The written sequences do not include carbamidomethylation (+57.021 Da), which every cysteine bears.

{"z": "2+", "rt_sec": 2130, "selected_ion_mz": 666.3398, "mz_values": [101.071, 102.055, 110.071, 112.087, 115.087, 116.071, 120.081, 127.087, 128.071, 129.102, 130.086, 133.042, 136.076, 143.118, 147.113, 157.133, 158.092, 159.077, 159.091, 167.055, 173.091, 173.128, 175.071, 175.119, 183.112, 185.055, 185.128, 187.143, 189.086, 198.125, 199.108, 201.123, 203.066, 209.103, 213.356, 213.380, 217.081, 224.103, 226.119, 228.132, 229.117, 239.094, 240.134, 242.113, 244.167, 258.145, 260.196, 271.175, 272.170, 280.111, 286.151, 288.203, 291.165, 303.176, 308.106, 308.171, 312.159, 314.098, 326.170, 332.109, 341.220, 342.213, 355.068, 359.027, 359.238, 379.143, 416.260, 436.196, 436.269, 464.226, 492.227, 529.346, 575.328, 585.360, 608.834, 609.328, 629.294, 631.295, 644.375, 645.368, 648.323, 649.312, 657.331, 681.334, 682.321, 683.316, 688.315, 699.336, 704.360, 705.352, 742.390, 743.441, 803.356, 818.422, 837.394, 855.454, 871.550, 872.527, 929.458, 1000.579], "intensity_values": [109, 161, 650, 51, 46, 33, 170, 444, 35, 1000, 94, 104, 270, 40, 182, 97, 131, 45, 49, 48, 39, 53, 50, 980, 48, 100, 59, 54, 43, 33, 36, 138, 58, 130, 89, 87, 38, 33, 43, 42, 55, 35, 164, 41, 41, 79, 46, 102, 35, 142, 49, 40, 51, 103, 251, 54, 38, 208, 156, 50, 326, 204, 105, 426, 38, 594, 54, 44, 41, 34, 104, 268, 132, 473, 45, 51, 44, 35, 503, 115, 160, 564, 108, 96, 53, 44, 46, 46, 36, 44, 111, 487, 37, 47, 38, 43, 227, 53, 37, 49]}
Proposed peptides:
* DSEEKVDIIQR (prob. 90%)
Mods: none | Elemental formula: C55H94N16O22 | Calculated mass: 1330.6729 Da | Precursor error: -5.9 ppm | Bond coverage: 10 of 10 | Protein: Dynein associated protein domain-containing protein (DPMN_098472, A0A9D4LER7)
Assignments: 175.119 y1, 644.375 y5, 743.441 y6, 529.346 y4, 871.550 y7, 314.098 b3-H2O, 102.055 imm(E), 158.092 y1-NH3, 101.071 imm(Q), 657.331 precursor-H2O++, 303.176 y2, 185.055 b2-H2O, 203.066 b2, 416.260 y3, 112.087 imm(R-NH3), 332.109 b3, 175.071 a2, 286.151 y2-NH3, 1000.579 y8, 688.315 b6, 608.834 y10++, 436.269 y7++

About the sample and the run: The sample was taken from Dreissena polymorpha. Protein cleavage by trypsin. These spectra were measured on Q Exactive.